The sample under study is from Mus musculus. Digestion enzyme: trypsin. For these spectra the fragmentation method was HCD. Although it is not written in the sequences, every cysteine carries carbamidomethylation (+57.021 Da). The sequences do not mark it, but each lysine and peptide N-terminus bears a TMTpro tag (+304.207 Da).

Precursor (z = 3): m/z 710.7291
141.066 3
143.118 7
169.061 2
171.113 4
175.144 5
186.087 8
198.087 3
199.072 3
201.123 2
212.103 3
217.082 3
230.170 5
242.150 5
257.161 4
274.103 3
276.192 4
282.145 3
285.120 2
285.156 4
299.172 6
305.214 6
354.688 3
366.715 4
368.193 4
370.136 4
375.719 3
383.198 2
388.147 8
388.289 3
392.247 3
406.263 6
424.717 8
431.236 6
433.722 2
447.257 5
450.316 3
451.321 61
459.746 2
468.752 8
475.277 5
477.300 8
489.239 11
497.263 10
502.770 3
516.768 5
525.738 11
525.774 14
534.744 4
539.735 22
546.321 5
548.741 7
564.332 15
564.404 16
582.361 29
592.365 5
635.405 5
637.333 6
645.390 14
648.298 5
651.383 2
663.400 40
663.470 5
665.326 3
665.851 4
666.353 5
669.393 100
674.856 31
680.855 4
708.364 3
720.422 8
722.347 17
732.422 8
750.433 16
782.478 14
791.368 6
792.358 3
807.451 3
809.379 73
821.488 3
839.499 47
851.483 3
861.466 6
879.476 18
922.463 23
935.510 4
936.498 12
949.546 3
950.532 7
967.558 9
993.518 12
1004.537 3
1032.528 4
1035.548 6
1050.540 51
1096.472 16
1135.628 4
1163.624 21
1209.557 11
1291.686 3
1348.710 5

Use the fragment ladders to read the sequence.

Given a precursor m/z of 710.7291 and a charge of 3+, the neutral mass equals 2129.165 Da.

y series read C-terminus first; origin at water plus a proton (19.018):
y1 451.321: +432.303 = K(+304.21)
y2 582.361: +131.040 = M
y3 669.393: +87.032 = S
y4 782.478: +113.085 = L/I
y5 839.499: +57.021 = G
y6 967.558: +128.059 = Q
Step from the last y ion to MH+: 1162.61 = residues left unassigned

Start at 1.007 (a proton) and follow the b series from the N-terminus:
b1 406.263: +405.256 = T with the terminal +304.21
b2 477.300: +71.037 = A
b3 564.332: +87.032 = S
b4 663.400: +99.068 = V
b5 750.433: +87.033 = S
b6 879.476: +129.043 = E
b7 936.498: +57.022 = G
b8 993.518: +57.020 = G
b9 1050.540: +57.022 = G
b10 1163.624: +113.084 = L/I
b11 1291.686: +128.062 = Q
b12 1348.710: +57.024 = G

Spectrum assigned to TASVSEGGGLQGISMK (calc. 2129.165 Da). The mass differences alone cannot distinguish L from I.

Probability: 0.99
Annotated peaks:
451.321,y(1)
582.361,y(2)
669.393,y(3)
782.478,y(4)
839.499,y(5)
967.558,y(6)
406.263,b(1)
477.300,b(2)
564.332,b(3)
663.400,b(4)
750.433,b(5)
879.476,b(6)
936.498,b(7)
993.518,b(8)
1050.540,b(9)
1163.624,b(10)
1291.686,b(11)
1348.710,b(12)
651.383,y(3)-H2O
821.488,y(5)-H2O
949.546,y(6)-H2O
950.532,y(6)-NH3
475.277,y(6)-H2O²⁺
546.321,b(3)-H2O
645.390,b(4)-H2O
732.422,b(5)-H2O
861.466,b(6)-H2O
1032.528,b(9)-H2O
635.405,a(4)
851.483,a(6)
1135.628,a(10)
143.118,internal GL-CO
171.113,internal GL
186.087,internal QG
199.072,internal SE-H2O
201.123,internal IS
217.082,internal SE
242.150,internal LQ
274.103,internal SEG
285.156,internal GGGL
299.172,internal GLQ
305.214,cleaved tag